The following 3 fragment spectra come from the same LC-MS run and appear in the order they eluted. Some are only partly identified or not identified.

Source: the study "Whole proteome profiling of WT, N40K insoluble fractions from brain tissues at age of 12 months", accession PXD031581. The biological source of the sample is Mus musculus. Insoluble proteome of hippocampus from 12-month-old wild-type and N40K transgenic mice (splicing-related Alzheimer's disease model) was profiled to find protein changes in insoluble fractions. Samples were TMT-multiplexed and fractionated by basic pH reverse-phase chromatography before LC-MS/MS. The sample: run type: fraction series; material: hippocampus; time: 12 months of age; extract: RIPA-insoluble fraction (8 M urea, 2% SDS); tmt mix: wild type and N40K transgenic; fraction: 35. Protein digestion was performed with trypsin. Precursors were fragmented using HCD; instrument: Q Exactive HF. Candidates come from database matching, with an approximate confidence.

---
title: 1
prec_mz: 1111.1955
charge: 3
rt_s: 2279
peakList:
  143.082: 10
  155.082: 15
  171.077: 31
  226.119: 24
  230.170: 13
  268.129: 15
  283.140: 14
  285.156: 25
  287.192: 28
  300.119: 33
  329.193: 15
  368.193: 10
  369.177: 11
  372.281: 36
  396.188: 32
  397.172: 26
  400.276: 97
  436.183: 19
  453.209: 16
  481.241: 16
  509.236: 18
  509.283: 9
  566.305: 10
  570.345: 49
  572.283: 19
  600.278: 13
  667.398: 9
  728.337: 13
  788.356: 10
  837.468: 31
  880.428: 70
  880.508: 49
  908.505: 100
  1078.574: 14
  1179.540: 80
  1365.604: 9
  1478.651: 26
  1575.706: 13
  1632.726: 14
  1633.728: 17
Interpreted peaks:
ion	m/z
y(3)	329.193
b(1)	287.192
b(2)	400.276
b(4)	570.345
b(5)	667.398
b(7)	837.468
b(8)	908.505
b(10)	1078.574
y(5)-CH4SO	509.283
y(6)-CH4SO	566.305
y(10)-CH4SO	880.428
y(17)-CH4SO	1575.706
y(18)-CH4SO	1632.726
a(2)	372.281
a(8)	880.508
int(P(+15.99)GP)	268.129
int(GPQ)	283.140
int(P(+15.99)GE)	300.119
int(P(+15.99)GPQ)	396.188
int(P(+15.99)GEP)	397.172
int(P(+15.99)GPQG)	453.209
int(P(+15.99)GPP(+15.99)GA)	509.236
int(P(+15.99)GPQGF)	600.278
whole tag	230.170
y(18)-CH4SO+i	1633.728
Candidate: (+229.16)-GLP(+15.99)GPP(+15.99)GAP(+15.99)GPQGFQGP(+15.99)P(+15.99)GEPGEP(+15.99)GGSGPM(+15.99)GPR, probability 0.10; (+229.16)-GLP(+15.99)GPP(+15.99)GAP(+15.99)GPQGFQGP(+15.99)P(+15.99)GEP(+15.99)GEPGGSGPM(+15.99)GPR, probability 0.10; (+229.16)-GLP(+15.99)GPP(+15.99)GAP(+15.99)GPQGFQGPP(+15.99)GEP(+15.99)GEPGGSGP(+15.99)M(+15.99)GPR, probability 0.10; (+229.16)-GLP(+15.99)GPP(+15.99)GAP(+15.99)GPQGFQGPP(+15.99)GEPGEP(+15.99)GGSGP(+15.99)M(+15.99)GPR, probability 0.10
Too few site-determining ions to place the modification firmly.

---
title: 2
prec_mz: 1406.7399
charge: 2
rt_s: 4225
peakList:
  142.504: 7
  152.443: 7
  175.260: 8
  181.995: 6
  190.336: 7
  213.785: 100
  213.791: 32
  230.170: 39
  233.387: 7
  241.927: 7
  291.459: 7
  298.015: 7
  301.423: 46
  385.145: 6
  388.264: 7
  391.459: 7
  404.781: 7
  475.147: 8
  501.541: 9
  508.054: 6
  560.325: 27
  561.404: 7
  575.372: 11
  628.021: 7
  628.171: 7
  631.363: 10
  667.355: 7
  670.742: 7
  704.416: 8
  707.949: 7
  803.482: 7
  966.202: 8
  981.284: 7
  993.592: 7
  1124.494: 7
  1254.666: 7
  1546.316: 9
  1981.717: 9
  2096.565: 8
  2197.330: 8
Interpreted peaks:
ion	m/z
y(3)	575.372
y(4)	704.416
y(5)	803.482
b(3)	560.325
b(4)	631.363
whole tag	230.170
Candidate: (+229.16)-QTTAPATMSTAASGTTMGLVEQAK(+229.16) via the M+1 peak, probability 0.60

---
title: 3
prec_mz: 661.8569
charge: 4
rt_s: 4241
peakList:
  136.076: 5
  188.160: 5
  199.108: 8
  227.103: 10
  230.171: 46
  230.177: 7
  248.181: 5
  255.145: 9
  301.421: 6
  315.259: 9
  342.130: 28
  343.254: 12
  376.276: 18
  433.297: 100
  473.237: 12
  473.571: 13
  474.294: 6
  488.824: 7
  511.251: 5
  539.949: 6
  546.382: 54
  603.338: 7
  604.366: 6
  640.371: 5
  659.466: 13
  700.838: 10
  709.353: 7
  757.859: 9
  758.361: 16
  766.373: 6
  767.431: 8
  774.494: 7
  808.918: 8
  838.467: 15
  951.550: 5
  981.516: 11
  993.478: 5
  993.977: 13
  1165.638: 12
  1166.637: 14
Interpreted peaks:
ion	m/z
y(1)	376.276
y(2)	433.297
y(3)	546.382
y(4)	659.466
y(5)	774.494
b(1)	343.254
b(2)	474.294
b(3)	603.338
b(9)^2	709.353
b(9)^3	473.237
b(10)^2	766.373
b(10)^3	511.251
b(14)^2	993.478
b(9)-NH3^2	700.838
b(10)-NH3^2	757.859
a(1)	315.259
int(PE-CO)	199.108
int(PE)	227.103
int(PED)	342.130
whole tag	230.171
b(9)^3+i	473.571
b(10)-NH3^2+i	758.361
Candidate: (+229.16)-LMEREEREN(+0.98)NLPEDILGK(+229.16), probability 0.60; (+229.16)-LMER(+0.98)EERENNLPEDILGK(+229.16), probability 0.15; (+229.16)-LMEREER(+0.98)ENNLPEDILGK(+229.16), probability 0.10
Too few site-determining ions to place the modification firmly.